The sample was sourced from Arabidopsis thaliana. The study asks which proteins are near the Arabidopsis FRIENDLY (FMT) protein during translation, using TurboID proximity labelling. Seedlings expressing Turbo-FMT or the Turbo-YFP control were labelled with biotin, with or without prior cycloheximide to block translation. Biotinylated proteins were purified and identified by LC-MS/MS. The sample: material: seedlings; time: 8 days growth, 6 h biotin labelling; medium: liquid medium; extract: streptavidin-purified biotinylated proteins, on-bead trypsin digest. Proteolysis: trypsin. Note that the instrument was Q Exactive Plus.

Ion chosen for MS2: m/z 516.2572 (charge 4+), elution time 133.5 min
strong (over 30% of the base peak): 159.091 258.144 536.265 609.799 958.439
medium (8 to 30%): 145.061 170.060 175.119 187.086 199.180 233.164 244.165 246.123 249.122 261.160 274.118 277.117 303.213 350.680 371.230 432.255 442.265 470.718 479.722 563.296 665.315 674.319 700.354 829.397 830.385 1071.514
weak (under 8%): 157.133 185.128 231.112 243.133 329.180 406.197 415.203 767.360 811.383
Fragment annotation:
mz,ion
145.061,b2
157.133,internal-LA-CO
159.091,imm W
185.128,internal-LA
233.164,internal-FL-CO
243.133,internal-LE
246.123,internal-SW-CO
249.122,internal-EF-CO
258.144,b3
261.160,internal-FL
274.118,internal-SW
277.117,internal-EF
303.213,y2
350.680,y5²⁺
371.230,b4
406.197,y6-H2O²⁺
415.203,y6²⁺
432.255,y3
442.265,b5
470.718,y7-H2O²⁺
479.722,y7²⁺
536.265,y8²⁺
563.296,y4
609.799,y9²⁺
665.315,y10-H2O²⁺
674.319,y10²⁺
700.354,y5
767.360,y11²⁺
811.383,y6-H2O
829.397,y6
958.439,y7
1071.514,y8
Best candidate: SGLLASWEFLEEHMERK (confidence 99%)
PTMs: none
Molecular formula: C92H140N24O28S
Theoretical neutral mass: 2060.9990 Da
Mass error: +0.4 ppm
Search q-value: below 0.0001
Protein: Acetyl-CoA carboxylase 1 (ACC1, Q38970)
Location: 1096-1112
Measured neutral mass: 2061.000 Da